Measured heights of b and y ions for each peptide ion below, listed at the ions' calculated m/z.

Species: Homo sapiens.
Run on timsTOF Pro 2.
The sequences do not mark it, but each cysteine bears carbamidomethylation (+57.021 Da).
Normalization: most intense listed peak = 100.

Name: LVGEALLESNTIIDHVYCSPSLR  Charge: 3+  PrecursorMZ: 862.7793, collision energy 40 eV
270.181: 29.47 b3;
399.224: 50.73 b4;
470.261: 35.25 b5;
472.288: 24.63 y4;
491.245: 40.09 y8(2+);
559.320: 28.03 y5;
559.774: 54.10 y9(2+);
583.345: 28.49 b6;
673.830: 78.27 y11(2+);
696.429: 72.95 b7;
719.350: 25.12 y6;
780.896: 43.48 y13(2+);
803.428: 29.47 b15(2+);
825.472: 69.58 b8;
837.917: 28.98 y14(2+);
852.962: 37.67 b16(2+);
881.433: 92.29 y15(2+);
882.414: 15.45 y7;
912.504: 28.98 b9;
945.954: 100.00 y16(2+);
981.482: 34.79 y8;
1002.496: 59.42 y17(2+);
1026.547: 15.94 b10;
1059.038: 43.97 y18(2+);
1094.557: 20.29 y19(2+);
1118.541: 25.61 y9;
1127.594: 34.79 b11;
1159.078: 27.54 y20(2+);
1187.589: 64.75 y21(2+);
1233.568: 71.00 y10;
1237.123: 46.39 y22(2+);
1346.652: 33.81 y11;
1459.736: 20.78 y12;
1468.789: 22.22 b14

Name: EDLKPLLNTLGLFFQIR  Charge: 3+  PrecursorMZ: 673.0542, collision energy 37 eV
288.203: 30.44 y2;
355.703: 48.88 y5(2+);
416.262: 28.96 y3;
486.256: 34.96 b4;
497.298: 31.57 y8(2+);
512.787: 43.99 b9(2+);
563.330: 23.68 y4;
597.840: 25.56 b11(2+);
696.393: 35.33 b6;
710.398: 69.92 y5;
809.477: 42.85 b7;
823.482: 28.96 y6;
880.504: 100.00 y7;
923.520: 35.72 b8;
993.588: 49.63 y8;
1024.567: 21.06 b9;
1194.673: 21.06 b11;
1208.679: 16.54 y10

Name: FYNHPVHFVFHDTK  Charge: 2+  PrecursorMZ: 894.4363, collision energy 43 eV
500.246: 44.19 y4;
562.241: 37.21 b4;
647.315: 58.15 y5;
895.421: 100.00 b7;
1425.685: 6.98 b11

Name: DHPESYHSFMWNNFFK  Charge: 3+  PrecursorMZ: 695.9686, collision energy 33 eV
253.093: 43.95 b2;
294.181: 18.24 y2;
350.146: 16.48 b3;
433.675: 30.54 b7(2+);
441.250: 27.69 y3;
477.191: 45.26 b8(2+);
479.188: 21.97 b4;
493.731: 32.52 y7(2+);
550.725: 22.85 b9(2+);
555.293: 17.58 y4;
566.221: 18.02 b5;
610.781: 21.31 y9(2+);
616.245: 43.95 b10(2+);
669.336: 16.92 y5;
679.311: 26.37 y10(2+);
709.285: 16.04 b11(2+);
729.284: 31.86 b6;
766.307: 27.91 b12(2+);
804.359: 14.06 y12(2+);
823.328: 16.04 b13(2+);
855.415: 31.20 y6;
866.343: 20.21 b7;
868.880: 16.92 y13(2+);
896.862: 20.87 b14(2+);
917.406: 100.00 y14(2+);
953.375: 11.87 b8;
986.455: 20.65 y7;
1100.443: 13.18 b9;
1133.524: 14.28 y8;
1220.556: 22.85 y9;
1357.615: 7.91 y10

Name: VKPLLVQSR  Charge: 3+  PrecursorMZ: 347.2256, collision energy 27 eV
245.143: 74.80 y4(2+);
262.151: 100.00 y2;
325.223: 62.21 b3;
489.278: 53.76 y4;
602.362: 63.87 y5;
715.446: 57.96 y6;
812.499: 62.21 y7

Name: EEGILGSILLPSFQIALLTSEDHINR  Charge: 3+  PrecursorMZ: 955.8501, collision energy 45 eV
259.092: 52.25 b2;
316.114: 36.30 b3;
429.198: 59.23 b4;
486.231: 53.52 y8(2+);
539.305: 33.76 y4;
542.282: 56.05 b5;
542.773: 64.36 y9(2+);
599.304: 88.53 b6;
599.315: 41.41 y10(2+);
654.332: 40.77 y5;
686.336: 81.54 b7;
783.374: 46.51 y6;
799.420: 31.20 b8;
870.406: 46.51 y7;
872.455: 44.58 y15(2+);
912.504: 47.14 b9;
920.981: 100.00 y16(2+);
971.454: 50.34 y8;
977.523: 58.59 y17(2+);
1025.588: 33.76 b10;
1034.065: 85.99 y18(2+);
1084.538: 30.57 y9;
1090.607: 45.21 y19(2+);
1134.123: 52.25 y20(2+);
1162.634: 56.69 y21(2+);
1197.622: 6.37 y10;
1219.176: 93.02 y22(2+);
1268.659: 33.76 y11;
1346.216: 31.84 b25(2+);
1381.743: 14.65 y12